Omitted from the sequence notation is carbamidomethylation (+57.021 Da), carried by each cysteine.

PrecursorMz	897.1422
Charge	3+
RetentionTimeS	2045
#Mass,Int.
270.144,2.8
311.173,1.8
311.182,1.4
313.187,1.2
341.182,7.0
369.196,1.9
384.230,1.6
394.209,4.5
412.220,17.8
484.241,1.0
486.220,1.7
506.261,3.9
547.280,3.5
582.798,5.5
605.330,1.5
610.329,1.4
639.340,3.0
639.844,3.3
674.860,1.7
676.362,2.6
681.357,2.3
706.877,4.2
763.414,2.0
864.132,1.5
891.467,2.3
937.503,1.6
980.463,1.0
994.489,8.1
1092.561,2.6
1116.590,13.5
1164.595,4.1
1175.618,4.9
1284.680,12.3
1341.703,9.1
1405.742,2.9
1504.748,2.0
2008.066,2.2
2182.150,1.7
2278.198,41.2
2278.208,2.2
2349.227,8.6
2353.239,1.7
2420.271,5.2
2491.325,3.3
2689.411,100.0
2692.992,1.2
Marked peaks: 369.196: y_3, 506.261: y_4, 605.330: y_5, 676.362: y_6, 1116.590: y_10, 1284.680: y_12, 1341.703: y_13, 706.877: y_14^2, 763.414: y_15^2, 2278.198: y_23, 2349.227: y_24, 2420.271: y_25, 2491.325: y_26, 270.144: b_3, 341.182: b_4, 412.220: b_5, 610.329: b_7, 681.357: b_8, 994.489: b_11, 1164.595: b_13, 1405.742: b_16, 394.209: b_5-H2O, 313.187: a_4, 891.467: precursor-NH3^3, 2689.411: precursor, 311.173: int. PAAA, 486.220: int. PTATD
Sequence: TPAAAPTATDPVAIAGPAPETIAVHGHR
Est. probability: 0.99
Other candidates: n/a
Modified residues: none
Theoretical neutral mass: 2688.3984 Da
Explained intensity: 86%
Bond coverage: 16 of 27
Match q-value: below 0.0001
From protein: Zinc-finger domain protein (CCNA_00189, A0A0H3C5C9)
Protein positions: 4-31
Protein's organism: Caulobacter vibrioides
Measured neutral mass: 2688.405 Da
Residues whose order the peaks leave open: T1-P2, P6-T7, T9-P11, V12-A13, P17-A18, P19-I22, G26-R28

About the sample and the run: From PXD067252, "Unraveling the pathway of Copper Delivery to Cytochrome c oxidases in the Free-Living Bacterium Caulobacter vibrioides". Organism: Caulobacter vibrioides NA1000. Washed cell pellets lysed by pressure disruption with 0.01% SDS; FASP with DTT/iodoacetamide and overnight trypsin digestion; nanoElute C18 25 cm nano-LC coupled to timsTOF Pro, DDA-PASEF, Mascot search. Recorded for this sample: strain: NA1000; material: whole cells. Digestion was done with trypsin. Spectrometer: timsTOF Pro.